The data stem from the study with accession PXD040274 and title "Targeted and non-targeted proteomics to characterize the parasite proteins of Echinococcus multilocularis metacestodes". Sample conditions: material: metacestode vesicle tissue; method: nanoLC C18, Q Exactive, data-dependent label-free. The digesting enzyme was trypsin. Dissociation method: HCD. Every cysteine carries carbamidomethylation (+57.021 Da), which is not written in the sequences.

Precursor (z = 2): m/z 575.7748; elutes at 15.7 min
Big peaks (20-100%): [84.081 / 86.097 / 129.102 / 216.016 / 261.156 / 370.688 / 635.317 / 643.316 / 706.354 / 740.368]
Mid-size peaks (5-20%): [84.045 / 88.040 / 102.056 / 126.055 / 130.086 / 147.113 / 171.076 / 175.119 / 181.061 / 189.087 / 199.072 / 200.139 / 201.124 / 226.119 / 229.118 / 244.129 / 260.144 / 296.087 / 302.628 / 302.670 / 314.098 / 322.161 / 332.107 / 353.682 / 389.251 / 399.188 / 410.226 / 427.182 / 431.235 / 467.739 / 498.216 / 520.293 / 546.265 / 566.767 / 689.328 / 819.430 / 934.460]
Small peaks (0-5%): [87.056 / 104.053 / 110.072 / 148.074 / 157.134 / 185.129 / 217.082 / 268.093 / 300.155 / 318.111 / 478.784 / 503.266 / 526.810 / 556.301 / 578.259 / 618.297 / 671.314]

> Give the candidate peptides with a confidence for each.
ESDLADMKNK
Assignment confidence: 99%
Alternatives: none

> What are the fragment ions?
- 84.045: imm. E-H2O
- 84.081: imm. K-NH3
- 86.097: imm. L/I
- 87.056: imm. N
- 88.040: imm. D
- 102.056: a1
- 104.053: imm. M
- 129.102: y1-H2O
- 130.086: y1-NH3
- 147.113: y1
- 157.134: internal LA-CO
- 185.129: internal LA
- 189.087: a2
- 199.072: b2-H2O
- 201.124: internal DL-CO
- 217.082: b2
- 229.118: internal DL
- 244.129: y2-NH3
- 260.144: internal MK
- 261.156: y2
- 300.155: internal DLA
- 314.098: b3-H2O
- 318.111: internal ADM
- 332.107: b3
- 353.682: y6(2+)
- 389.251: y3
- 410.226: y7(2+)
- 427.182: b4-H2O
- 467.739: y8(2+)
- 498.216: b5-H2O
- 503.266: y4-NH3
- 520.293: y4
- 566.767: p-H2O(2+)
- 618.297: y5-NH3
- 635.317: y5
- 689.328: y6-NH3
- 706.354: y6
- 819.430: y7
- 934.460: y8
Likely co-fragmented peptide: AKIQDKEGIPPDQQR/3 at m/z 574.98, with y1 175.119, b2 200.139, y3 431.235, y4 546.265, y5 643.316, y6 740.368